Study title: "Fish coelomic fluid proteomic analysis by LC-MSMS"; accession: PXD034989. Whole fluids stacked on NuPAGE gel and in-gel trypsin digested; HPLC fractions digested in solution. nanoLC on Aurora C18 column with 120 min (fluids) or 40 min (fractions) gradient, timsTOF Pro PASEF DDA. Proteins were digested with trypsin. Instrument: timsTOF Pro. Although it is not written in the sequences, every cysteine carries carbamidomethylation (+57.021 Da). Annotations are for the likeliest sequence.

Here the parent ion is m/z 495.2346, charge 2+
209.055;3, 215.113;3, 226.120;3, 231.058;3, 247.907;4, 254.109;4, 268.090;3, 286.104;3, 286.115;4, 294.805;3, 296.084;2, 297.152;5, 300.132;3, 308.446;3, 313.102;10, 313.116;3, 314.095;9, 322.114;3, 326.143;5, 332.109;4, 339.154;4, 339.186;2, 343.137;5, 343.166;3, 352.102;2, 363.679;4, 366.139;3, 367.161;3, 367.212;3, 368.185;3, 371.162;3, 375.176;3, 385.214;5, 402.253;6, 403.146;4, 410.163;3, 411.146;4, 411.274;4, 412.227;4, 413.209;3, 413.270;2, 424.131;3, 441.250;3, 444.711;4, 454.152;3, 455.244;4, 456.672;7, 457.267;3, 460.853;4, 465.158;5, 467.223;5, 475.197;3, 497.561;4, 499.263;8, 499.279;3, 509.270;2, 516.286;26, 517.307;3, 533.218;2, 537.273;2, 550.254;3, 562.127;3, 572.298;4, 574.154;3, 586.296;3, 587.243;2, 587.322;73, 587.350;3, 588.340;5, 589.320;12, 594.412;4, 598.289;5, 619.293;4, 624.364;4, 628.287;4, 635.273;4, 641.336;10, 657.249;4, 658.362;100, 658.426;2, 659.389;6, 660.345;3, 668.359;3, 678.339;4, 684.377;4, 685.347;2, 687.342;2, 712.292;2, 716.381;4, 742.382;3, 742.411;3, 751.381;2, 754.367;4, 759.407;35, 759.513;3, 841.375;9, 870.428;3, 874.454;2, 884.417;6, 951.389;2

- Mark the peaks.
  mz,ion
231.06,b2
300.13,int ANN
314.10,b3-H2O
332.11,b3
385.21,y3-NH3
402.25,y3
403.15,b4
499.26,y4-NH3
516.29,y4
587.32,y5
641.34,y6-NH3
658.36,y6
742.38,y7-NH3
759.41,y7
874.45,y8

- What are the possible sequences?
  DDTAANNIR (99%)

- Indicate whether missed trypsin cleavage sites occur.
  Missed cleavages: none.

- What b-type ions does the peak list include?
  b2, b3 and b4.